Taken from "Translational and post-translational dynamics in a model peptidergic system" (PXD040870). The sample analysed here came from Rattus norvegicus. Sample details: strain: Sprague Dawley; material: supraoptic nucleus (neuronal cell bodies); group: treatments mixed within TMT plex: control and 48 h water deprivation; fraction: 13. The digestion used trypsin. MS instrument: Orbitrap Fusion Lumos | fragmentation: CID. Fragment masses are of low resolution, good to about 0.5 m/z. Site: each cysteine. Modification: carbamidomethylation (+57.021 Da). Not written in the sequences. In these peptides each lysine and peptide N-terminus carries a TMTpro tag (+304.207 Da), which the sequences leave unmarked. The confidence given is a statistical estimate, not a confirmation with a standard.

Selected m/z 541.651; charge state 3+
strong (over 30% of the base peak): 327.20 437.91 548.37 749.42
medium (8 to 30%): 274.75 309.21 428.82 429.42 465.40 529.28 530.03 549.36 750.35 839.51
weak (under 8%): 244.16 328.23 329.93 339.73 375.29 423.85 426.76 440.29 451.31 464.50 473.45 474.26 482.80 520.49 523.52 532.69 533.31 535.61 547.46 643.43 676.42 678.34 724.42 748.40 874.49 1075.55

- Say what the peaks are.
  y1 +K at 451.31, y2 +P at 548.37, y2^2 at 274.75, y3 +Q at 676.42, y5 +PT at 874.49, y5^2 at 437.91, y6^2 +A at 473.45, b5 at 678.34, b5^2 at 339.73, b6 +A at 749.42, b6^2 at 375.29, b7^2 +P at 423.85, b8^2 +T at 474.26, b9 +Q at 1075.55, y5-H2O^2 at 428.82, b8-H2O^2 at 465.40, b9-H2O^2 at 529.28, y2 M+1 at 549.36, b6 M+1 at 750.35

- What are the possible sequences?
  - ASGSAAPTQPK (high)